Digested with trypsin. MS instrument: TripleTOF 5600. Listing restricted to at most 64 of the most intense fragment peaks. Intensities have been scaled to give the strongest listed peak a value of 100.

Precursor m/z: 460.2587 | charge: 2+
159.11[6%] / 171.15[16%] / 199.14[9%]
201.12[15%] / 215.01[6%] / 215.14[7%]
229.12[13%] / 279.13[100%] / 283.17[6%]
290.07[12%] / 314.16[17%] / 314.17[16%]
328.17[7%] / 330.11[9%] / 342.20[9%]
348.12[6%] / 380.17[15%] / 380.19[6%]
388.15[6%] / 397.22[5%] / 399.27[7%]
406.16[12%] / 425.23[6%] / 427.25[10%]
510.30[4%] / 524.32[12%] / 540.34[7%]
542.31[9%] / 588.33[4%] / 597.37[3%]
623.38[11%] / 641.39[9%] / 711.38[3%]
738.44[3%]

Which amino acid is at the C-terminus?
Tyrosine, Y.

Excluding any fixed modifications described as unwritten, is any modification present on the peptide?
No modification to report.

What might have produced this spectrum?
VVDLLTPY (0.99)

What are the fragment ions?
a2 = 171.15 | b2 = 199.14 | int(DL-CO) = 201.12 | int(LT) = 215.14 | int(DL) = 229.12 | y2 = 279.13 | b3 = 314.17 | int(DLL) = 342.20 | b4 = 427.25 | b5 = 540.34 | y5-H2O = 588.33 | b6-H2O = 623.38 | b6 = 641.39 | b7 = 738.44

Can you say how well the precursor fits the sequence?
The theoretical value, m/z 460.2604, yields a relative error of -3.7 ppm.

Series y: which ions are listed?
y2.

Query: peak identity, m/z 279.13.
You are looking at y2 at m/z 279.13, which corresponds to the last 2 residues (PY), charge 1+.